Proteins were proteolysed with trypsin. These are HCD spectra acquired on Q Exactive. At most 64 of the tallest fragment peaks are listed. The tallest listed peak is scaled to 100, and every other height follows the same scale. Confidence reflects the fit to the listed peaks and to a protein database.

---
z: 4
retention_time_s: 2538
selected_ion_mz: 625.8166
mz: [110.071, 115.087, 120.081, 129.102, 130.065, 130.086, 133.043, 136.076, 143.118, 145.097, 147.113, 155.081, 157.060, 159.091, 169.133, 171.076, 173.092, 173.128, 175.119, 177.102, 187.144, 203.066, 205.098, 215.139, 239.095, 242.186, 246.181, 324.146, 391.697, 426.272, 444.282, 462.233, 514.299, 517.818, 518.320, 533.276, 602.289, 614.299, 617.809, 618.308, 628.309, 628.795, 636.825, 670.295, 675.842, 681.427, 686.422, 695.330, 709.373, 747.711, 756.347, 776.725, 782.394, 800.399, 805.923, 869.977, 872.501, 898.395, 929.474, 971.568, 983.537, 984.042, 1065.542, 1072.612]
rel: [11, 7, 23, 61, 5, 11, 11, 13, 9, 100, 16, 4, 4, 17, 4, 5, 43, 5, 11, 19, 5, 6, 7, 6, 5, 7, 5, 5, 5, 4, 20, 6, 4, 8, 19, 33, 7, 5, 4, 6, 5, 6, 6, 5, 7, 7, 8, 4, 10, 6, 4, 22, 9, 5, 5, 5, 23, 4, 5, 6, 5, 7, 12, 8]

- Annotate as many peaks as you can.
  147.113 y1 +K, 246.181 y2 +V, 444.282 y4 +PT, 686.422 y6 +NK, 872.501 y7 +W, 971.568 y8 +V, 1072.612 y9 +T, 805.923 y13 2+, 869.977 y14 2+ +K, 983.537 y17 2+ +GAV, 709.373 y18 3+ +C[+57.0215], 747.711 y19 3+ +D, 776.725 y20 3+ +S, 800.399 y21 3+ +A, 173.092 b2 +TA, 129.102 y1-H2O, 130.086 y1-NH3, 426.272 y4-H2O, 155.081 b2-H2O, 756.347 b14-H2O 2+, 145.097 a2, 203.066 int SD, 110.071 imm(H), 133.043 imm(C(cam)), 159.091 imm(W), 984.042 y17 2+ iso1

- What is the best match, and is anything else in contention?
  - TASDC[+57.0215]GAVKHC[+57.0215]LQTVWNKPTVK, 0.99